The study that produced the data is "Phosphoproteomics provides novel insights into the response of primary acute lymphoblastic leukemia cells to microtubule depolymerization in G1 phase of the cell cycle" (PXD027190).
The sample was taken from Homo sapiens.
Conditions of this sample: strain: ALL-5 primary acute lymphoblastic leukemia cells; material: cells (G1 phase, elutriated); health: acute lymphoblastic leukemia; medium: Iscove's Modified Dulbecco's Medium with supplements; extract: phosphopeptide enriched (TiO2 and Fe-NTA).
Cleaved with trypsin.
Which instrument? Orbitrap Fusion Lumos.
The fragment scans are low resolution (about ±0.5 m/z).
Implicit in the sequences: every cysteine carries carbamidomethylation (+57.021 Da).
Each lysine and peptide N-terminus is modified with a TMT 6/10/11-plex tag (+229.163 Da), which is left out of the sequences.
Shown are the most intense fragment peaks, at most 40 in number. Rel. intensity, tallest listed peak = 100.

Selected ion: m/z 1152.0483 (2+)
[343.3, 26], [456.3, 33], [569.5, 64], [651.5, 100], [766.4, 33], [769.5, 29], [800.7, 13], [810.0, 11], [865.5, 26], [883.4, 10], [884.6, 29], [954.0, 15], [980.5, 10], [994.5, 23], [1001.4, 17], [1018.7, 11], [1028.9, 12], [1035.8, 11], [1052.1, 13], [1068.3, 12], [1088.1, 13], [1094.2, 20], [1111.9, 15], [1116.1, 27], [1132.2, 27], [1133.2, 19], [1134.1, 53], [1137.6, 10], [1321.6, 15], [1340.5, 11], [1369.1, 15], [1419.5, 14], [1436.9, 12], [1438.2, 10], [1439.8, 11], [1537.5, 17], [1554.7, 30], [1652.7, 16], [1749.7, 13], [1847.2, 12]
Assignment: LLLAEDS[Phospho]EEEVDFLSER (99%)
PTMs: phosphorylation on S7
Elemental formula: C94[13C]4H157N21[15N]O39P
Cleavages seen: 9 of 16
Protein match: Mediator of DNA damage checkpoint protein 1 (MDC1, Q14676)
Position in protein: 162-178
Taxon: Homo sapiens
Measured neutral mass: 2302.082 Da
Order taken from the database: A4-E5, S7-E9, F13-R17
Fragment assignments:
[343.3, 26] = b1, [456.3, 33] = b2, [569.5, 64] = b3, [651.5, 100] = y5, [766.4, 33] = y6, [769.5, 29] = b5, [800.7, 13] = ?, [810.0, 11] = ?, [865.5, 26] = y7, [883.4, 10] = ?, [884.6, 29] = b6, [954.0, 15] = ?, [980.5, 10] = ?, [994.5, 23] = y8, [1001.4, 17] = ?, [1018.7, 11] = ?, [1028.9, 12] = ?, [1035.8, 11] = ?, [1052.1, 13] = ?, [1068.3, 12] = ?, [1088.1, 13] = ?, [1094.2, 20] = ?, [1111.9, 15] = ?, [1116.1, 27] = ?, [1132.2, 27] = ?, [1133.2, 19] = ?, [1134.1, 53] = ?, [1137.6, 10] = ?, [1321.6, 15] = y11-H3PO4, [1340.5, 11] = ?, [1369.1, 15] = ?, [1419.5, 14] = y11, [1436.9, 12] = ?, [1438.2, 10] = ?, [1439.8, 11] = b11-H3PO4, [1537.5, 17] = ?, [1554.7, 30] = b12-H3PO4, [1652.7, 16] = b12, [1749.7, 13] = y15-H3PO4, [1847.2, 12] = ?